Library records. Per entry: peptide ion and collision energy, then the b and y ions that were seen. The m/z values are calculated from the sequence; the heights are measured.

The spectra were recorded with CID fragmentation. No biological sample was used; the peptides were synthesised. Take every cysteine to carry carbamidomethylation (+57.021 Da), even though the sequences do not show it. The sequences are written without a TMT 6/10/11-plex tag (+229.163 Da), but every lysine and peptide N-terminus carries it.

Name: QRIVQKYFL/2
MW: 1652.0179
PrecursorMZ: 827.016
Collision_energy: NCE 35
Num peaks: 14
358.229 3 b1
514.330 7 b2
606.403 27 b6(2+)
627.414 3 b3
648.406 3 y8(2+)
687.935 78 b7(2+)
726.482 9 b4
761.469 100 b8(2+)
799.492 14 y4
854.541 9 b5
927.550 9 y5
1026.619 9 y6
1139.703 11 y7
1295.804 2 y8

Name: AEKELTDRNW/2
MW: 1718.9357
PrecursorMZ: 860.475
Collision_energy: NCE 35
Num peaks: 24
301.207 3 b1
319.140 1 y2
402.704 2 y6(2+)
430.250 9 b2
475.241 66 y3
515.321 2 b5(2+)
565.845 2 b6(2+)
590.268 5 y4
623.358 32 b7(2+)
645.854 15 y8(2+)
691.316 7 y5
701.409 34 b8(2+)
710.375 19 y9(2+)
758.430 85 b9(2+)
787.508 9 b3
804.400 27 y6
916.550 28 b4
933.442 5 y7
1029.635 8 b5
1130.682 4 b6
1245.709 100 b7
1290.700 10 y8
1401.810 1 b8
1419.743 5 y9

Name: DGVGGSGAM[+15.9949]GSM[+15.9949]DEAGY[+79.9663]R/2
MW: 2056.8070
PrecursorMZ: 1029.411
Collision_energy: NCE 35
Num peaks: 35
345.197 100 b1
402.219 16 b2
418.149 5 y2
475.170 15 y3
501.287 44 b3
546.207 50 y4
558.308 24 b4
614.704 2 y10(2+)
615.330 20 b5
675.250 97 y5
702.362 23 b6
759.383 20 b7
779.271 1 y15(2+)
790.277 19 y6
830.421 46 b8
857.316 4 y17(2+)
937.312 10 y7
977.456 36 b9
1034.477 5 b10
1081.366 32 y9
1121.509 10 b11
1228.401 13 y10
1268.545 10 b12
1299.438 6 y11
1356.460 15 y12
1383.572 87 b13
1443.492 8 y13
1500.513 13 y14
1512.614 25 b14
1557.535 23 y15
1583.651 11 b15
1640.673 2 b16
1656.603 2 y16
1713.624 63 y17
1883.703 6 b17